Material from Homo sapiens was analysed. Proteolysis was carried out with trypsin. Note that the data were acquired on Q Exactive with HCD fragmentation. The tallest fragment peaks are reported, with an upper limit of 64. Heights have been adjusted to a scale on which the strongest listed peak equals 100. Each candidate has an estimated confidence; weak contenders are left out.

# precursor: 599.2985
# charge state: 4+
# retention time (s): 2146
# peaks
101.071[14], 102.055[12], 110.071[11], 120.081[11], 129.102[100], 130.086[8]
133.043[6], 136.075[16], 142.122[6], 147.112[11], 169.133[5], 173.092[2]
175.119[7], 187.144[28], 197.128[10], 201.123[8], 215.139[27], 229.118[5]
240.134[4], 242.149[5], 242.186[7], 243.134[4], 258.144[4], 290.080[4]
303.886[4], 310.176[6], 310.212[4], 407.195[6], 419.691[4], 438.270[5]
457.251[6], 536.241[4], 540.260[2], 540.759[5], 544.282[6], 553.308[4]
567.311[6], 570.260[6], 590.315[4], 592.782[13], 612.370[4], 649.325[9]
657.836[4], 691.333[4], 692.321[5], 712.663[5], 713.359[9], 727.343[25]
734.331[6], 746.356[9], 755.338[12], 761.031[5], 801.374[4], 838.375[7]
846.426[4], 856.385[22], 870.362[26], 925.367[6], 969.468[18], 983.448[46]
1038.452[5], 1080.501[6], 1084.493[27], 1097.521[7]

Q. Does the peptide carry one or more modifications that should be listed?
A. Yes, it carries oxidation on M7 and carbamidomethylation on C15.

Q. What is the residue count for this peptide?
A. Peptide length = 19 residues.

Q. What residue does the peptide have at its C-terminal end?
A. Lysine (K).

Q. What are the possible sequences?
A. LKEADEM(+15.99)HTLLQLEC(+57.02)EKYK
How sure: secure, 99%

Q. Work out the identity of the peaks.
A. y1 147.11; y2 310.18; y3 438.27; y4 567.31; y5 727.34; y6 856.39; y7 969.47; y8 1097.52; y18+++ 761.03; b2 242.19; b9++ 536.24; b10++ 592.78; b11++ 649.33; b12++ 713.36; y1-H2O 129.10; y1-NH3 130.09; y6-H2O 838.38; y6-H2O++ 419.69; y8-NH3 1080.50; y8-NH3++ 540.76; b5-NH3 540.26; imm Q 101.07; imm E 102.06; imm H 110.07; imm C(cam) 133.04; imm Y 136.08

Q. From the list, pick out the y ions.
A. y1, y2, y3, y4, y5, y6, y7, y8 and y18.

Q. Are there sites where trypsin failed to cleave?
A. The peptide has 2, after K2 and K17.

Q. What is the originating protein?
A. Kinectin (KTN1, Q86UP2), residues 1122 to 1140.